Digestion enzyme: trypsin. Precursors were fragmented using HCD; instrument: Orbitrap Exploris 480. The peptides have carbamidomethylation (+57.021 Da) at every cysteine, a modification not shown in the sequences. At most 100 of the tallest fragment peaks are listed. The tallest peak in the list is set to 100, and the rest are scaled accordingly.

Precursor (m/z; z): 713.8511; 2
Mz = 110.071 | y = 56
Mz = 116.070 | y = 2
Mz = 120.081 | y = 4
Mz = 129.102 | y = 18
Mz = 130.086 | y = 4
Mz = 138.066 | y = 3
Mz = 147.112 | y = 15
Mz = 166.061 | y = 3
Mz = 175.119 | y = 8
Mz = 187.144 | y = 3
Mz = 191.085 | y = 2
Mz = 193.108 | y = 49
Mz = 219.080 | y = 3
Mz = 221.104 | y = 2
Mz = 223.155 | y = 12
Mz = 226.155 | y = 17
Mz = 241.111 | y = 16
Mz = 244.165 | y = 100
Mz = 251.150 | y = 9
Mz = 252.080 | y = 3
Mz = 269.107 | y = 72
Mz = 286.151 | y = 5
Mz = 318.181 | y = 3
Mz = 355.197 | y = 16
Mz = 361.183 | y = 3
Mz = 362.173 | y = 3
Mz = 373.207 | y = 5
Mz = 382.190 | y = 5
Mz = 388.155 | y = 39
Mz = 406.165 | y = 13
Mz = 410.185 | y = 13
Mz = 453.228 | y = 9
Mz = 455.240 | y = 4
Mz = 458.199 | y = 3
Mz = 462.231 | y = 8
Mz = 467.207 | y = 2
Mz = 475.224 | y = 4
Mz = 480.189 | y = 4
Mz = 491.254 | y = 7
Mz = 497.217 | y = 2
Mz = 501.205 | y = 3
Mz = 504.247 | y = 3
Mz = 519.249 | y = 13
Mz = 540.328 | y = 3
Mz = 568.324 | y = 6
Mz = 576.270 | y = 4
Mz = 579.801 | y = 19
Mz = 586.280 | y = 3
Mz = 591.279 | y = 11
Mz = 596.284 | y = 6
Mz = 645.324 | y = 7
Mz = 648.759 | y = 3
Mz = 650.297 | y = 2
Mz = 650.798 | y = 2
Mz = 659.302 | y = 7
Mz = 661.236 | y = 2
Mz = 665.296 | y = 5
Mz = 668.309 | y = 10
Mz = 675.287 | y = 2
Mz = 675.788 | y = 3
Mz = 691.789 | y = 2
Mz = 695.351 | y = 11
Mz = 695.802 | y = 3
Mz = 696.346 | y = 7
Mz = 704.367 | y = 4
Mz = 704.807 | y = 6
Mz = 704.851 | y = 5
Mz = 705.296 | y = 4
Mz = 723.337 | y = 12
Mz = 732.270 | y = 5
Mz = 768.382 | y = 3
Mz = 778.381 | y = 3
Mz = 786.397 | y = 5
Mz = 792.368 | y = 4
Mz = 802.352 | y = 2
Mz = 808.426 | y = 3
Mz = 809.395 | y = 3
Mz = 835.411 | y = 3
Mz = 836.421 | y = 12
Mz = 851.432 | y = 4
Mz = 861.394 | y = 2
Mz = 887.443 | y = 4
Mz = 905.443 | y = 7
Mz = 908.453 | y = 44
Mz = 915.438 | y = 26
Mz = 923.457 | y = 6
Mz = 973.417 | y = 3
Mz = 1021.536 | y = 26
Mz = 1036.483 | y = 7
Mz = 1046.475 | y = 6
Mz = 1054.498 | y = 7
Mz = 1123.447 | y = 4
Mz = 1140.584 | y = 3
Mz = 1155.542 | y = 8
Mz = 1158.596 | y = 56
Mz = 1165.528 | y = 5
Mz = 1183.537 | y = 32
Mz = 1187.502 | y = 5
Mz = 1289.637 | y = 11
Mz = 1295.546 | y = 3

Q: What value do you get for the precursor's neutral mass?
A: 1425.688 Da, obtained as 2 × (m/z − 1.00728).

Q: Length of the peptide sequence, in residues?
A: 12 residues long.

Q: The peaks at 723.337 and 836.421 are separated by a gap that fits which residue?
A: Spacing 113.084 -> leucine or isoleucine (L/I), residue mass 113.084.

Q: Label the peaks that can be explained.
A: y1+ at 147.112, y2+ at 244.165, y3+ at 373.207, y4+ at 504.247, y5+ at 591.279, y6+ at 704.367, y7+ at 851.432, y8+ at 908.453, y9+ at 1021.536, y10+ at 1158.596, y10++ at 579.801, y11+ at 1289.637, y11++ at 645.324, b2+ at 269.107, b3+ at 406.165, b4+ at 519.249, b5+ at 576.270, b6+ at 723.337, b6++ at 362.173, b7+ at 836.421, b8+ at 923.457, b8++ at 462.231, b9+ at 1054.498, b10+ at 1183.537, y1-H2O+ at 129.102, y1-NH3+ at 130.086, y2-H2O+ at 226.155, y3-H2O+ at 355.197, y10-H2O+ at 1140.584, b3-H2O+ at 388.155, b8-H2O+ at 905.443, b8-H2O++ at 453.228, b9-H2O+ at 1036.483, b10-H2O+ at 1165.528, a2+ at 241.111, a4+ at 491.254, a7+ at 808.426, a10+ at 1155.542, prec-H2O++ at 704.851, int(SM-CO) at 191.085, int(SM) at 219.080, int(HI-CO) at 223.155, int(HI) at 251.150, int(IGF) at 318.181, int(MHI) at 382.190, int(HIGF) at 455.240, immonium H at 110.071, immonium F at 120.081

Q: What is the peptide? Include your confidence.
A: HMHIGFISMEPK [very strong, 99%]

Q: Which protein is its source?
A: Allergen Gly m Bd 28K (Q9AVK8, Glycine max), residues 70 to 81 (not unique: other genes encoding it, 1).

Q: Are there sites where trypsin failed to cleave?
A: No missed cleavages.

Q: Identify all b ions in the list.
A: b2, b3, b4, b5, b6, b7, b8, b9 and b10.

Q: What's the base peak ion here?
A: m/z 244.165 corresponds to y2+, i.e. the last 2 residues (PK), charge 1+.